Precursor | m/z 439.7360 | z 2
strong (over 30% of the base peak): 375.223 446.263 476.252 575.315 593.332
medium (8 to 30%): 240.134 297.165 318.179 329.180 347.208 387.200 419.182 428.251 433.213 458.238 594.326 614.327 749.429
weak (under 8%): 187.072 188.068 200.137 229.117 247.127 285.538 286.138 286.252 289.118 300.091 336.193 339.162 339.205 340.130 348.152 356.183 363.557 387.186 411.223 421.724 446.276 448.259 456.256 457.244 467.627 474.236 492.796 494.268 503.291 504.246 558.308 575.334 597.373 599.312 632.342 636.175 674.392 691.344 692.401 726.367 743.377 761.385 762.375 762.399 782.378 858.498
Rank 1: EGVFAKEV
Confidence: very high, 99%
Lower-ranked matches: none
PTMs: none | Formula: C40H63N9O13 | Calculated mass: 877.4545 Da | Cleavages seen: 7 of 7 | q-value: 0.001 | Protein: Fatty acid synthase (Fasn, P19096) | Protein positions: 668-675 | Species: Mus musculus | Measured neutral mass: 877.457 Da | Residues whose order the peaks leave open: none
Explained peaks:
  187.072 b2
  229.117 y2-H2O
  247.127 y2
  286.138 b3
  297.165 y5++
  318.179 int(VFA)
  329.180 int(AKE)
  347.208 int(FAK)
  375.223 y3
  428.251 y4-H2O
  433.213 b4
  446.263 y4
  446.276 int(VFAK)
  476.252 a5
  504.246 b5
  575.315 y5-H2O
  593.332 y5
  614.327 b6-H2O
  632.342 b6
  674.392 y6-H2O
  692.401 y6
  743.377 b7-H2O
  749.429 y7
  761.385 b7

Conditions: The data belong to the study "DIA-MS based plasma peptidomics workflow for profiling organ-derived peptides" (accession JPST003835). The biological material was derived from Mus musculus. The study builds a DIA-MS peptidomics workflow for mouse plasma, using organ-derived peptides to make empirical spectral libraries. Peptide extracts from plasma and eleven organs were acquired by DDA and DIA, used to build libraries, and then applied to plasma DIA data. The sample: material: plasma; extract: endogenous peptide extract. These are peptides measured without any protease digest. The spectra were recorded on timsTOF HT.